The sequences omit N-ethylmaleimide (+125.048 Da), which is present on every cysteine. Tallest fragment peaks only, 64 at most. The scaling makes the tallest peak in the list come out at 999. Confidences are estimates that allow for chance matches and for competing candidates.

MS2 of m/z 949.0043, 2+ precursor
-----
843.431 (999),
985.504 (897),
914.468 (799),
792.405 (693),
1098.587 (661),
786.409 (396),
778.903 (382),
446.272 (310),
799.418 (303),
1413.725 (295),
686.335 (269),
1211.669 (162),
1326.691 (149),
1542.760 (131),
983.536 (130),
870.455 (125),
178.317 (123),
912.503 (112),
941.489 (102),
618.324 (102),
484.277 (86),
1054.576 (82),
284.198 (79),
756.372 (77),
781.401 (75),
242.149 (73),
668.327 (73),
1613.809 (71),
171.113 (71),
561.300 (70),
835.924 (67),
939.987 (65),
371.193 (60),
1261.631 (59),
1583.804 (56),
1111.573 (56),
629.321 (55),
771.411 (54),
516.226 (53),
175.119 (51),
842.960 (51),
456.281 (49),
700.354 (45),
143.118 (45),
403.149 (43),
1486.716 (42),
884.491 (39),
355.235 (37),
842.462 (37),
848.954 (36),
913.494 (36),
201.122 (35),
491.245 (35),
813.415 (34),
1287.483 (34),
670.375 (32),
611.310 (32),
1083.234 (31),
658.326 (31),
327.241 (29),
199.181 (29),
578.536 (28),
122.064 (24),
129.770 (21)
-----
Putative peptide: LGIAESDILAAGPAGN[+0.9840]GITR
Reliability: very high
PTMs: deamidation on N16; Elemental formula: C81H137N23O29; Bond coverage: 15 of 19; Source protein: histone deacetylase (AAT19DRAFT_16078, A0A2T0A5N9); Position in protein: 545-564; Precursor neutral mass: 1895.994 Da; Residues the ladder does not order: L1-G2, P13-A14, G17-T19
Assigned peaks: y9+ at 843.431; y11+ at 985.504; y10+ at 914.468; y12+ at 1098.587; y8+ at 786.409; y4+ at 446.272; b8+ at 799.418; y15+ at 1413.725; b7+ at 686.335; y13+ at 1211.669; y14+ at 1326.691; y16+ at 1542.760; b10+ at 983.536; b9+ at 912.503; y6+ at 618.324; b5+ at 484.277; b11+ at 1054.576; b3+ at 284.198; b8-H2O+ at 781.401; int. GIA at 242.149; b7-H2O+ at 668.327; y17+ at 1613.809; b2+ at 171.113; y5+ at 561.300; int. GIAE at 371.193; y1+ at 175.119; a5+ at 456.281; a2+ at 143.118; b4+ at 355.235; a4+ at 327.241

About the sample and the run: The study covers Yarrowia lipolytica and Rhodotorula toruloides. Experimental condition: strain: IFO0880; material: cells; method: label-free data-dependent acquisition, Orbitrap Fusion Lumos. Cleaved with trypsin. Fragmentation mode: HCD.